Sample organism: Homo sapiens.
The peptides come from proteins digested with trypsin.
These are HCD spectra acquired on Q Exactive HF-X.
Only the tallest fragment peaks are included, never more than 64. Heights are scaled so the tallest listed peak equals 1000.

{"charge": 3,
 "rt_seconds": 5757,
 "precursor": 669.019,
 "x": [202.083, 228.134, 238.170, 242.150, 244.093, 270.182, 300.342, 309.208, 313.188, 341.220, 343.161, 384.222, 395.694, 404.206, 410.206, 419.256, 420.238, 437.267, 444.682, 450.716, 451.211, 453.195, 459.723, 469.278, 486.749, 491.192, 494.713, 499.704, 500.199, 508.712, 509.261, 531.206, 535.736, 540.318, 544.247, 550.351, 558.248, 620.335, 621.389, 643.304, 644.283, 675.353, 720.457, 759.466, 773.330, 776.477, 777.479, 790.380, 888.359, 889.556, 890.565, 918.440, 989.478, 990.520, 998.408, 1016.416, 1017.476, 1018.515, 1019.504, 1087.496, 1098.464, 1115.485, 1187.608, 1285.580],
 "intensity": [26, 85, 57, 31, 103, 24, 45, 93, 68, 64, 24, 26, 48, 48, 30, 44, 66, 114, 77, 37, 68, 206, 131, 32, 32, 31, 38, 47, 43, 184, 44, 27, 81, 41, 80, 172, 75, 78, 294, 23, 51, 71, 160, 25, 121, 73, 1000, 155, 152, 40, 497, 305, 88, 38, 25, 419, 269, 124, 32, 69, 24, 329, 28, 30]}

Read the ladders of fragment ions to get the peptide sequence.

At charge 3+, a precursor m/z of 669.019 gives a neutral mass of 2004.035 Da.

From a start of water plus a proton (19.018), the y ions read from the C-terminal end:
y ion 238.170: +219.152 = a gap, left open
y ion 309.208: +71.038 = A
y ion 437.267: +128.059 = Q
y ion 550.351: +113.084 = L/I
y ion 621.389: +71.038 = A
y ion 720.457: +99.068 = V
y ion 777.479: +57.022 = G
y ion 890.565: +113.086 = L/I
MH+ - last y ion: 1114.48 = a gap, left open

b ions: N-terminus first, starting mass one proton (1.007):
b2 202.083: +201.076 = a gap that could be N + S
b ion 531.206: +329.123 = a gap, left open
b ion 644.283: +113.077 = L/I
b ion 773.330: +129.047 = E
b ion 888.359: +115.029 = D
b ion 1016.416: +128.057 = Q
b ion 1115.485: +99.069 = V
b ion 1285.580: +170.095 = a gap that could be A + V, or G + L/I

Partial sequence: (201.076 Da)(329.123 Da)LEDQVLGVALQA(219.152 Da). I and L are not distinguished.

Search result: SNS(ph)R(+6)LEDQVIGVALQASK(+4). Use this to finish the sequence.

SN weighs 201.075, for the gap of 201.076.
S(ph)R(+6) weighs 329.120, for the gap of 329.123.
SK(+4) weighs 219.152, for the gap of 219.152.
The whole peptide comes to 2004.029 Da, against 2004.035 measured.

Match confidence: fairly confident, 95%
Fragment matches: 238.170 -> y2 | 309.208 -> y3 | 437.267 -> y4 | 550.351 -> y5 | 621.389 -> y6 | 720.457 -> y7 | 777.479 -> y8 | 890.565 -> y9 | 202.083 -> b2 | 531.206 -> b4 | 644.283 -> b5 | 773.330 -> b6 | 888.359 -> b7 | 444.682 -> b7²⁺ | 1016.416 -> b8 | 508.712 -> b8²⁺ | 1115.485 -> b9 | 558.248 -> b9²⁺ | 1285.580 -> b11 | 643.304 -> b11²⁺ | 419.256 -> y4-H2O | 420.238 -> y4-NH3 | 759.466 -> y8-H2O | 675.353 -> b6-H3PO4 | 790.380 -> b7-H3PO4 | 395.694 -> b7-H3PO4²⁺ | 918.440 -> b8-H3PO4 | 998.408 -> b8-H2O | 459.723 -> b8-H3PO4²⁺ | 499.704 -> b8-H2O²⁺ | 500.199 -> b8-NH3²⁺ | 1098.464 -> b9-NH3 | 509.261 -> b9-H3PO4²⁺ | 1187.608 -> b11-H3PO4 | 1087.496 -> a9 | 228.134 -> int QV | 242.150 -> int LQ | 244.093 -> int DQ | 270.182 -> int VIG | 313.188 -> int ALQ | 341.220 -> int QVI | 343.161 -> int DQV